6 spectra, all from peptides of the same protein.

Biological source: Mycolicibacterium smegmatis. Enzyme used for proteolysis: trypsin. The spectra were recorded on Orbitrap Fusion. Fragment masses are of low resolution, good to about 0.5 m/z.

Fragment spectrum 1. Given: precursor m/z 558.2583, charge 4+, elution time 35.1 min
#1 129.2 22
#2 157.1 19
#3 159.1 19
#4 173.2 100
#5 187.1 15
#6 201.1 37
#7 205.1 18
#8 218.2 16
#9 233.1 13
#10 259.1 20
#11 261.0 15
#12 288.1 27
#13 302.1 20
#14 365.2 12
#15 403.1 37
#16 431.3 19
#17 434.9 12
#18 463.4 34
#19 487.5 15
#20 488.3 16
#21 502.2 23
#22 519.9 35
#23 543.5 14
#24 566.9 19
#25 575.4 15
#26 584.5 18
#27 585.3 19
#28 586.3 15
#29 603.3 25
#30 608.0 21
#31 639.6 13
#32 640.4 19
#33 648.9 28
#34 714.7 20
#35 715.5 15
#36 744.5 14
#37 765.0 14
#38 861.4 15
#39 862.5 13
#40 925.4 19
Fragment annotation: 218.2 is y2, 365.2 is y3, 502.2 is y4, 434.9 is y8^2, 925.4 is y9, 463.4 is y9^2, 519.9 is y10^2, 584.5 is y11^2, 648.9 is y12^2, 714.7 is y13^2, 765.0 is y14^2, 201.1 is b2, 488.3 is b5, 129.2 is y1-18, 173.2 is a2, 585.3 is b6-18 or y5-18, 603.3 is y5 or b6
Rank 1: TVTGEDVTMEELGGAHTHM[+15.9949]AK 0.99

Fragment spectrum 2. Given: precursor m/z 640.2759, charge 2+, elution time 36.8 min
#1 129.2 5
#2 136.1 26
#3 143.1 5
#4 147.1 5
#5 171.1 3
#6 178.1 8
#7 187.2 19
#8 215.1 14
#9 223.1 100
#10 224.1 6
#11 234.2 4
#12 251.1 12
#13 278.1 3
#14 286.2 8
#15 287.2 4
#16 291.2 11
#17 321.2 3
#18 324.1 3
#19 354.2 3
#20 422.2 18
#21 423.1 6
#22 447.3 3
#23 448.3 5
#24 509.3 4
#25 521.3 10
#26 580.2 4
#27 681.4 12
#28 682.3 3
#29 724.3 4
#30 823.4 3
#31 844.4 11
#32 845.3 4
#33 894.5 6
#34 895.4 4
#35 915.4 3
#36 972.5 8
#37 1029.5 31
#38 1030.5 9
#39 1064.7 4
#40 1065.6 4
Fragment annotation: 147.1 is y1, 234.2 is y2, 291.2 is y3, 422.2 is y4, 521.3 is y5, 681.4 is y6, 844.4 is y7, 915.4 is y8, 972.5 is y9, 1029.5 is y10, 251.1 is b2, 129.2 is y1-18, 223.1 is a2, 136.1 is imm. Y, 423.1 is y4 M+1, 682.3 is y6 M+1, 845.3 is y7 M+1, 1030.5 is y10 M+1
Rank 1: SYGGAYC[+57.0215]VMGSK 0.99

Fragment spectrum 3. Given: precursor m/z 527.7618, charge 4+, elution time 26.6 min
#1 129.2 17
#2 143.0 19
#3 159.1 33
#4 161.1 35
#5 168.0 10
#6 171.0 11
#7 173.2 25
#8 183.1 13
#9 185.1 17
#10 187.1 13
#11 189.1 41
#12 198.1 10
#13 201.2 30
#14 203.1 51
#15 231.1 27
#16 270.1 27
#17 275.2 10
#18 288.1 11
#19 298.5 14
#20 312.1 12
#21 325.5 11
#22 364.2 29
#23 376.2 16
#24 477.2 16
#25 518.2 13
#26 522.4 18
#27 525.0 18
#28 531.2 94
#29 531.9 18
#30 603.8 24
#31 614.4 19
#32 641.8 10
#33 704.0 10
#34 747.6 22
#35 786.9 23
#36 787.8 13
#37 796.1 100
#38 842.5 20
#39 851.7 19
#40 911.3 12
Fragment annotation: 275.2 is y3, 376.2 is y4, 477.2 is y5, 614.4 is y6, 364.2 is y7^2, 842.5 is y8, 603.8 is y11^2, 704.0 is y13^2, 747.6 is y14^2, 796.1 is y15^2, 531.2 is y15^3, 911.3 is y17^2, 189.1 is b2, 288.1 is b3, 518.2 is b5, 786.9 is y15-18^2, 171.0 is b2-18, 270.1 is b3-18, 161.1 is a2
Rank 1: TSVTEPSAEHQVDIHTTAGK 0.99

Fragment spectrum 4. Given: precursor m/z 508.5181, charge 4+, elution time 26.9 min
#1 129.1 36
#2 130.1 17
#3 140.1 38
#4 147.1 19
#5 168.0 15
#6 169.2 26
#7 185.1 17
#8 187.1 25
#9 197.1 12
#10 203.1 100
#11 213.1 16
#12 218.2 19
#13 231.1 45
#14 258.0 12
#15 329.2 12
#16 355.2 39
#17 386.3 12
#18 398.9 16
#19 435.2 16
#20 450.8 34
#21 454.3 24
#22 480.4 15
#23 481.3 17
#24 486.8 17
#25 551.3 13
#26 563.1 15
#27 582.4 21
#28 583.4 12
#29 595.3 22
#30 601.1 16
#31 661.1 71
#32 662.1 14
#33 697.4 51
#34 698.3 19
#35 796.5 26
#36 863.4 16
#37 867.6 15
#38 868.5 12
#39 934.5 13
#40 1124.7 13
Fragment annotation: 147.1 is y1, 218.2 is y2, 355.2 is y3, 454.3 is y4, 582.4 is y5, 697.4 is y6, 796.5 is y7, 398.9 is y7^2, 867.6 is y8, 1124.7 is y11, 563.1 is y11^2, 661.1 is y13^2, 486.8 is y14^3, 601.1 is y17^3, 231.1 is b2, 129.1 is y1-18, 213.1 is b2-18, 203.1 is a2, 698.3 is y6 M+1
Rank 1: TEETLHPVGEAAVDKVHAK 0.99

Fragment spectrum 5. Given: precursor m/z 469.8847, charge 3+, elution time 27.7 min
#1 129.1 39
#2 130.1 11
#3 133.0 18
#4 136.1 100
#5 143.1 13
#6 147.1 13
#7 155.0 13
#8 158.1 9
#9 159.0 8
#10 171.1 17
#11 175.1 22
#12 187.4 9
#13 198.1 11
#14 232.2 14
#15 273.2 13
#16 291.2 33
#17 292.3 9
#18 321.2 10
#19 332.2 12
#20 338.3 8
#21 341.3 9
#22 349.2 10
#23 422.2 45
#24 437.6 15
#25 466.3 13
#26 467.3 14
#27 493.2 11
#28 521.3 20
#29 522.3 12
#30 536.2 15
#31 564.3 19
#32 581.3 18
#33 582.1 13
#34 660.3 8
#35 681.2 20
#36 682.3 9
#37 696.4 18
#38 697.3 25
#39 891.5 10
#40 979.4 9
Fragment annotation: 147.1 is y1, 291.2 is y3, 422.2 is y4, 521.3 is y5, 681.2 is y6, 341.3 is y6^2, 493.2 is b5, 564.3 is b6, 129.1 is y1-18, 273.2 is y3-18, 332.2 is y6-18^2, 198.1 is b2-18, 136.1 is imm. Y, 682.3 is y6 M+1
Rank 1: KSYGGAYC[+57.0215]VMGSK 0.99

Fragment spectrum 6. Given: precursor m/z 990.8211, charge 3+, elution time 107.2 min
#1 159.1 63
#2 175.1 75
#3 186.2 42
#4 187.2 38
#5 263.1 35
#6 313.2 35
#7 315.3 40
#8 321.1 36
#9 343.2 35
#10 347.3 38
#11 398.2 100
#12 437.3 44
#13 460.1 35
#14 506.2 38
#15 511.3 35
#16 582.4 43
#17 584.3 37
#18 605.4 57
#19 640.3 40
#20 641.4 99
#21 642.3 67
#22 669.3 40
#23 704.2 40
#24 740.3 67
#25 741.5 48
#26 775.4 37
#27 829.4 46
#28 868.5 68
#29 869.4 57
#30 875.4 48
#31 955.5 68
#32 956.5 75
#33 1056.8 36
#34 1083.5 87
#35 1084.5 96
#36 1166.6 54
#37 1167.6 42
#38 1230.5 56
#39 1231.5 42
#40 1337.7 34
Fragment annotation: 175.1 is y1, 437.3 is y3, 584.3 is y4, 641.4 is y5, 740.3 is y6, 868.5 is y8, 955.5 is y9, 1083.5 is y11, 1230.5 is y12, 1084.5 is y21^2, 263.1 is b2, 506.2 is b5, 605.4 is b6, 704.2 is b7, 159.1 is imm. W, 1231.5 is y12 M+1
Rank 1: DM[+15.9949]GADVVVAWPTAQIAVM[+15.9949]GASGAVGFVYR 0.99

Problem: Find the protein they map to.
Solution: Propionyl-CoA carboxylase beta chain (MSMEG_1813, A0QTE7).

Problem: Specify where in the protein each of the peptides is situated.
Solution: TSVTEPSAEHQVDIHTTAGK (2-21), TEETLHPVGEAAVDKVHAK (29-47), TVTGEDVTMEELGGAHTHMAK (217-237), KSYGGAYCVMGSK (424-436), SYGGAYCVMGSK (425-436), DMGADVVVAWPTAQIAVMGASGAVGFVYR (437-465).

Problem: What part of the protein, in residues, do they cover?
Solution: The protein has 542 residues and they cover 102 of them (19%).